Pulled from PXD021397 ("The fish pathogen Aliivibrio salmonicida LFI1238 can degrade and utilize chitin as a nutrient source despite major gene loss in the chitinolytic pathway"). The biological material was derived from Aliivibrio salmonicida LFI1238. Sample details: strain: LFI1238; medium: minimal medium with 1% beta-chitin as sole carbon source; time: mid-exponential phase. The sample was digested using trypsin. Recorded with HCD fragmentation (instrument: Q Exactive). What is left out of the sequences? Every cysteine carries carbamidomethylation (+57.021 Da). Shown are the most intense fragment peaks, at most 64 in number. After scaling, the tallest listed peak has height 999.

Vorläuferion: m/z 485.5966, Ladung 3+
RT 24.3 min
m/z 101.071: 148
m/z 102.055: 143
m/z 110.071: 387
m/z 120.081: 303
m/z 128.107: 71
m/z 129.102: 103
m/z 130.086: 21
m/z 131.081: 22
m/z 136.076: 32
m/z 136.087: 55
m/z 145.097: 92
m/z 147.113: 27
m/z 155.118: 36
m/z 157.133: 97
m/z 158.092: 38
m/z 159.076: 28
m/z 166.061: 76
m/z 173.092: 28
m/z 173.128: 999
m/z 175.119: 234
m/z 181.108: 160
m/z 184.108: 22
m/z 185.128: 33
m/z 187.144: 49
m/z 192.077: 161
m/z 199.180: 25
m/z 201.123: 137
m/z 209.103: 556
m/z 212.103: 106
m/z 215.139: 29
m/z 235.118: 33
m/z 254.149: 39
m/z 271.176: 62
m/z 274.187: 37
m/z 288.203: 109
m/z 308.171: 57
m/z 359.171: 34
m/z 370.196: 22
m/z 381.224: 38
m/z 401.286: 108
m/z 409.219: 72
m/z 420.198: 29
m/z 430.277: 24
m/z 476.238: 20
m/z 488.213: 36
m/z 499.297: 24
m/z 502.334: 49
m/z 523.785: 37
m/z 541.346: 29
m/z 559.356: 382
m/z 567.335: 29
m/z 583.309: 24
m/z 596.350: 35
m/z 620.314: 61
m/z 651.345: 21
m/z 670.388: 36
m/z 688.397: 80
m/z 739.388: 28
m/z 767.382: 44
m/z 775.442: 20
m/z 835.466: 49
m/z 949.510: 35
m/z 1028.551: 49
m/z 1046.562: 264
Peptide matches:
1. TVAHPNFEGTLIR (very strong)
Modifications: none
Elemental formula: C65H103N19O19
Theoretical neutral mass: 1453.7678 Da
Error: +0.1 ppm
Cleavages seen: 10 of 12
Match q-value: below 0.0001
From protein: Cystathionine beta-lyase (metC, B6EKF6)
Position in protein: 356-368
Protein's organism: Aliivibrio salmonicida
Precursor neutral mass: 1453.768 Da
Fragment matches:
mz,ion
102.06,immonium E
110.07,immonium H
120.08,immonium F
131.08,int. GT-CO
158.09,y1-NH3
159.08,int. GT
173.13,a2
175.12,y1
181.11,int. AH-CO
184.11,int. PN-CO
187.14,int. TL-CO
201.12,b2
209.10,int. AH
212.10,int. PN
215.14,int. TL
235.12,int. HP
254.15,b3-H2O
271.18,y2-NH3
288.20,y2
308.17,int. VAH
359.17,int. PNF
381.22,a4
401.29,y3
409.22,b4
420.20,int. AHPN
488.21,int. PNFE
502.33,y4
523.79,y9++
541.35,y5-H2O
559.36,y5
583.31,y10-H2O++
620.31,b6
670.39,y6-H2O
688.40,y6
739.39,a7
767.38,b7
835.47,y7
949.51,y8
1028.55,y9-H2O
1046.56,y9